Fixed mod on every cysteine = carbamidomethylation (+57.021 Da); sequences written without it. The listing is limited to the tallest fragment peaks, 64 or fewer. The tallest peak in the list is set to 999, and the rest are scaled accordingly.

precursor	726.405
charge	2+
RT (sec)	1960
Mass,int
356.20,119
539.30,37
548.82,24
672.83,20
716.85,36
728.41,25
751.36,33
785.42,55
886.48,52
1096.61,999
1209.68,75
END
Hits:
* NQIPLTGPNSVVGR | 90%
Calculated monoisotopic mass: 1450.7892 Da
Backbone bonds with an ion: 5 of 13
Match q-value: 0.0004
From protein: Superoxide dismutase [Cu-Zn] 2, chloroplastic (CSD2, O78310)
Taxon: Arabidopsis thaliana
Observed mass: 1450.795 Da
Fragment matches:
ion	m/z
y7	728.41
y8	785.42
y9	886.48
y11	1096.61
y11++	548.82
y12	1209.68
b3	356.20

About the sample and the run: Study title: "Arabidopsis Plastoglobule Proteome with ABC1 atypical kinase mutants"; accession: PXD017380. The sample comes from Arabidopsis thaliana. The sample: strain: Col-0; time: 2.5 weeks growth; medium: soil, 16 hour photoperiod. Digestion protease: trypsin. Instrument: Q Exactive.